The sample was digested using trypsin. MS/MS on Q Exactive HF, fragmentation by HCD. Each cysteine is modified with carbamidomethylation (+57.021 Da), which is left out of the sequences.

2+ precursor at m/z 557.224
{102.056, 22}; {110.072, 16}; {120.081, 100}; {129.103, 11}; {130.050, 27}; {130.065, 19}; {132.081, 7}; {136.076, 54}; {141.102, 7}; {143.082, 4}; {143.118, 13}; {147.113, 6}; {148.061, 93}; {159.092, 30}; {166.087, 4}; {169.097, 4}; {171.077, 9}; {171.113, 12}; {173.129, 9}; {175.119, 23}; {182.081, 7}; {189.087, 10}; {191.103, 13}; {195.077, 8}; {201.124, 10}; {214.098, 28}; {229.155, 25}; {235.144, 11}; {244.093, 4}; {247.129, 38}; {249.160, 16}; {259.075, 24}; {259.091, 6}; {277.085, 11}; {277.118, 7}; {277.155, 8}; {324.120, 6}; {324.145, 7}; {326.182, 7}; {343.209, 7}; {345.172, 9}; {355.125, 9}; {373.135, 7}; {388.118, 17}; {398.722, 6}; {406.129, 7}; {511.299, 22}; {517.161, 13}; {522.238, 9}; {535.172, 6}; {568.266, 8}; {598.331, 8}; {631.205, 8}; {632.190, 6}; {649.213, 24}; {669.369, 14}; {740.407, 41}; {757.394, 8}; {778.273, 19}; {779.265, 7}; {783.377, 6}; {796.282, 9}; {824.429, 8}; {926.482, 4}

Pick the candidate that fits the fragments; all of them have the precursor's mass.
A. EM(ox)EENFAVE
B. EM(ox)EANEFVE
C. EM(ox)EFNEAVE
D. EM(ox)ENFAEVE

A
Matched b and y ion counts: 7 for A, 4 for B, 5 for C and 4 for D.

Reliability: 99%
Ions assigned:
a1	102.056
Imm-F	120.081
y1-H2O	130.050
internal AV-CO	143.118
y1	148.061
internal AV	171.113
internal EN	244.093
y2	247.129
b2-H2O	259.075
internal EE	259.091
b2	277.085
internal EEN-H2O	355.125
internal EEN	373.135
b3-H2O	388.118
b3	406.129
b4-H2O	517.161
b4	535.172
b5-H2O	631.205
b5-NH3	632.190
b5	649.213
b6-H2O	778.273
b6	796.282